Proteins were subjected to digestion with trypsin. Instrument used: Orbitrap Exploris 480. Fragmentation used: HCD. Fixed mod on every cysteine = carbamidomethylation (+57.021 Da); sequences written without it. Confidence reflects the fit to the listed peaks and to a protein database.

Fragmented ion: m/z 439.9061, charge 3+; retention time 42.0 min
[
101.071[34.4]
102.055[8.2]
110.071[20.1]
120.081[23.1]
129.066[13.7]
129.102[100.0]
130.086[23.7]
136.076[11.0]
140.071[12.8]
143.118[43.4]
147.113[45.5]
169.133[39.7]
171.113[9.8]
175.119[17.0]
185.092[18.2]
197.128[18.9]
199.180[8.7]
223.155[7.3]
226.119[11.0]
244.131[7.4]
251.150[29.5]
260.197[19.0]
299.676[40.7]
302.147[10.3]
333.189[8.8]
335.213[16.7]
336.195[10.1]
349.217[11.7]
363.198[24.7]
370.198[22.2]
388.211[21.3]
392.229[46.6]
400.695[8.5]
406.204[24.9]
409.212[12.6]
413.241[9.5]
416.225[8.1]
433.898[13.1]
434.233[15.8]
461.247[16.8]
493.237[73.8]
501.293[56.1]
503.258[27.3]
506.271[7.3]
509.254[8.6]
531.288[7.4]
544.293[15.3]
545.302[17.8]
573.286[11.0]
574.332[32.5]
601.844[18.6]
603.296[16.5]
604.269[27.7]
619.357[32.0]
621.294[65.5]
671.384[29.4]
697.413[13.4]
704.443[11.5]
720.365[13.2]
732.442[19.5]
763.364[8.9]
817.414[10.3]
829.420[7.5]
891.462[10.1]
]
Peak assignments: 175.119 y1; 406.204 y4; 493.237 y5; 621.294 y6; 720.365 y7; 817.414 y8; 409.212 y8^2; 251.150 b2; 388.211 b3; 501.293 b4; 299.676 b5^2; 697.413 b6; 413.241 b7^2; 604.269 y6-NH3; 302.147 y6-H2O^2; 400.695 y8-NH3^2; 370.198 b3-H2O; 223.155 a2; 433.898 precursor-H2O^3; 434.233 precursor-NH3^3; 101.071 immonium Q; 110.071 immonium H
Best match: HIHLPVQSGSSR [99%]
Modifications: none; Calculated monoisotopic mass: 1316.6949 Da; Error: +1.2 ppm; Intensity explained: 39%; Precursor neutral mass: 1316.696 Da